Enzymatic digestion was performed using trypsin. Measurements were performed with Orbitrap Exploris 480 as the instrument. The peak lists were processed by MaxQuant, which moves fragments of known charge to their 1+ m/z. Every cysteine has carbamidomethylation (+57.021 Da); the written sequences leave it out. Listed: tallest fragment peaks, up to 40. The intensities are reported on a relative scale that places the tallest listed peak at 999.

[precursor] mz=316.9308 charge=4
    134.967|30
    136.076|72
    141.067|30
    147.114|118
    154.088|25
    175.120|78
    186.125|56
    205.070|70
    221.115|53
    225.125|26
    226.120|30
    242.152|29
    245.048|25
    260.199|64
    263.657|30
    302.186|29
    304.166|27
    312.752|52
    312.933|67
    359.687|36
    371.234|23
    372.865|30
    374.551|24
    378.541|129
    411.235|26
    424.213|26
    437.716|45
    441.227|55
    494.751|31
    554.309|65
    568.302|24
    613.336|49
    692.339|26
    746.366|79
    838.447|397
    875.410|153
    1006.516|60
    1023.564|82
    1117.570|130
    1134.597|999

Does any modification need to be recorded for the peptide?
The answer is no.

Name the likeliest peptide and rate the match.
LQGKPQSHELK
Probability: 99%
Runners-up: none

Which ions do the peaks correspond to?
* 147.114 = y1
* 186.125 = int GK
* 225.125 = b2-NH3
* 226.120 = int PQ
* 242.152 = b2
* 260.199 = y2
* 263.657 = y4^2
* 371.234 = y3-H2O
* 411.235 = int QGKP
* 494.751 = b9-NH3^2
* 613.336 = y5
* 692.339 = int PQSHEL
* 838.447 = y7
* 1023.564 = y9
* 1134.597 = y10-NH3

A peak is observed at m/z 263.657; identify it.
What appears at m/z 263.657 is y4^2, namely the last 4 residues (HELK), charge 2+.

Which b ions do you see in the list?
b2.

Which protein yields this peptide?
NudC domain-containing protein 3 (NUDCD3, Q8IVD9), residues 316 to 326.

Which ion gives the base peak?
The peak at m/z 1134.597 comes from y10-NH3, that is, the last 10 residues (QGKPQSHELK), charge 1+ after loss of ammonia.